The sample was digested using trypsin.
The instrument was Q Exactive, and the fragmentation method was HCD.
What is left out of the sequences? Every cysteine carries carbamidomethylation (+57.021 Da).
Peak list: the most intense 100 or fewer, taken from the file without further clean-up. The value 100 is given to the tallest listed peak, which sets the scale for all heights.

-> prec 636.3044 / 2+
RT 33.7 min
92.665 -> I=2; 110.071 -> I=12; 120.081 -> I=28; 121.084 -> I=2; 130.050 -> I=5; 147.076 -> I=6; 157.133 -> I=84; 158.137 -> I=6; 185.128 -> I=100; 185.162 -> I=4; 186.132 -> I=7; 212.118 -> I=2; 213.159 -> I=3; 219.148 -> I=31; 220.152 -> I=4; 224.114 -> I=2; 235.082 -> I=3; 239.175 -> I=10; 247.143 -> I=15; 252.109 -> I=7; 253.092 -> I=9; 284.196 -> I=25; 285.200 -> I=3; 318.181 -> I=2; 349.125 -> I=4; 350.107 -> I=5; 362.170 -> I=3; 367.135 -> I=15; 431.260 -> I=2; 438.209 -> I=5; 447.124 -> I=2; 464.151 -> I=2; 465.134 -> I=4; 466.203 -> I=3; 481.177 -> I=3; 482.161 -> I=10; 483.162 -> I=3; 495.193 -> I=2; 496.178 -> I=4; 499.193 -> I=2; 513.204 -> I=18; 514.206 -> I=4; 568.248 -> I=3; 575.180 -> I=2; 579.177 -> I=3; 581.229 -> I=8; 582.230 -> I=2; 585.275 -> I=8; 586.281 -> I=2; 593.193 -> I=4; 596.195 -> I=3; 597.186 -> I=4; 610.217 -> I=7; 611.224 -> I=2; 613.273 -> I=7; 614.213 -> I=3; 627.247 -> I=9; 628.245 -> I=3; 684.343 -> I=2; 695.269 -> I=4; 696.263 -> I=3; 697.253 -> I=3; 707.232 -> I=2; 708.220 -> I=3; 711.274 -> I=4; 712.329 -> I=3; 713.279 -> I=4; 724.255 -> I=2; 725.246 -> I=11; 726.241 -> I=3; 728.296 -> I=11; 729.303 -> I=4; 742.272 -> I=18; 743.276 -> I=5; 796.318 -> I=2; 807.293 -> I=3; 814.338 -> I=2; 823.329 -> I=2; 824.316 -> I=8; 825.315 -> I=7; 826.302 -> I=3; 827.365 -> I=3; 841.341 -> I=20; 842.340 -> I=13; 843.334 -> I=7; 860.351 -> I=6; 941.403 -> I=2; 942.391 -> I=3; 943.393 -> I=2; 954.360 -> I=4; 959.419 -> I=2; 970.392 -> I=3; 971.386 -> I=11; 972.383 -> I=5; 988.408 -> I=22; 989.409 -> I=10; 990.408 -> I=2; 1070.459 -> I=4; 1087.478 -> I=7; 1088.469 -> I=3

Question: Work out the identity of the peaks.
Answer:
| m/z | ion |
|---|---|
| 110.071 | Imm-H |
| 120.081 | Imm-F |
| 121.084 | Imm-F+i |
| 130.050 | y1-17 |
| 147.076 | y1 |
| 157.133 | a2 |
| 158.137 | a2+i |
| 185.128 | b2 |
| 186.132 | b2+i |
| 213.159 | int. LV |
| 219.148 | int. VF-28 |
| 220.152 | int. VF-28+i |
| 224.114 | int. NH-28 |
| 247.143 | int. VF |
| 252.109 | int. NH |
| 253.092 | int. HD |
| 284.196 | b3 |
| 285.200 | b3+i |
| 362.170 | int. FVD |
| 367.135 | int. DNH |
| 431.260 | b4 |
| 466.203 | int. VDNH |
| 481.177 | int. NHDN |
| 482.161 | int. DNHD |
| 483.162 | int. DNHD+i |
| 495.193 | y4-18 |
| 496.178 | y4-17 |
| 513.204 | y4 |
| 514.206 | y4+i |
| 610.217 | y5-17 |
| 611.224 | y5-17+i |
| 627.247 | y5 |
| 628.245 | y5+i |
| 724.255 | y6-18 |
| 725.246 | y6-17 |
| 742.272 | y6 |
| 743.276 | y6+i |
| 823.329 | y7-18 |
| 824.316 | y7-17 |
| 825.315 | y7-17+i |
| 841.341 | y7 |
| 842.340 | y7+i |
| 970.392 | y8-18 |
| 971.386 | y8-17 |
| 972.383 | y8-17+i |
| 988.408 | y8 |
| 989.409 | y8+i |
| 990.408 | y8+2i |
| 1070.459 | y9-17 |
| 1087.478 | y9 |

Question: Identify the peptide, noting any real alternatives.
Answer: {"ALVFVDNHDNQ": "99%"}

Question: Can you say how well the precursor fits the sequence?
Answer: Error in ppm: 0.0 (calculated m/z 636.3044).

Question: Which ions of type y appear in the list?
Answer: y1, y4, y5, y6, y7, y8 and y9.